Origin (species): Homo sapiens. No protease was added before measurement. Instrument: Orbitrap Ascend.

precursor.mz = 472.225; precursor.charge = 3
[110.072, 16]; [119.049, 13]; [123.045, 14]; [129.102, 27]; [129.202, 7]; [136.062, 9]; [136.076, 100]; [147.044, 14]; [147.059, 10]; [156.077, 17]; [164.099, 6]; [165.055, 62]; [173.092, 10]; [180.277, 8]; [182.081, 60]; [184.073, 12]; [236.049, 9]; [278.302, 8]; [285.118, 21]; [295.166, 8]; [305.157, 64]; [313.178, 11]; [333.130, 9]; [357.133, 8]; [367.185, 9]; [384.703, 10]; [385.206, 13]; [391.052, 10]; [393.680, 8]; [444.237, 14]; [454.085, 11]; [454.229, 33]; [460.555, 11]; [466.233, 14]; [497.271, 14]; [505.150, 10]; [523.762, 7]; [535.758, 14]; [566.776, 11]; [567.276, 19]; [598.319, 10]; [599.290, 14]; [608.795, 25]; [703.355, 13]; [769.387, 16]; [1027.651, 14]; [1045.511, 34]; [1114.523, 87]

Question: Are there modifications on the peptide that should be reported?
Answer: None to report.

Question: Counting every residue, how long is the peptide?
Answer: It has 11 residues.

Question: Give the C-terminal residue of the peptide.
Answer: Tyrosine (Y).

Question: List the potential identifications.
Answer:
1) KPREEQYNSTY [secure]

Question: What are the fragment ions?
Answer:
136.076 → imm(Y)
182.081 → y1
384.703 → b6 2+
466.233 → b7 2+
566.776 → b9 2+
608.795 → b10-NH3 2+
1045.511 → b8
1114.523 → b9-H2O

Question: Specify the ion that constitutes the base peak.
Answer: m/z 136.076 is assigned as imm(Y), that is, the immonium ion of tyrosine.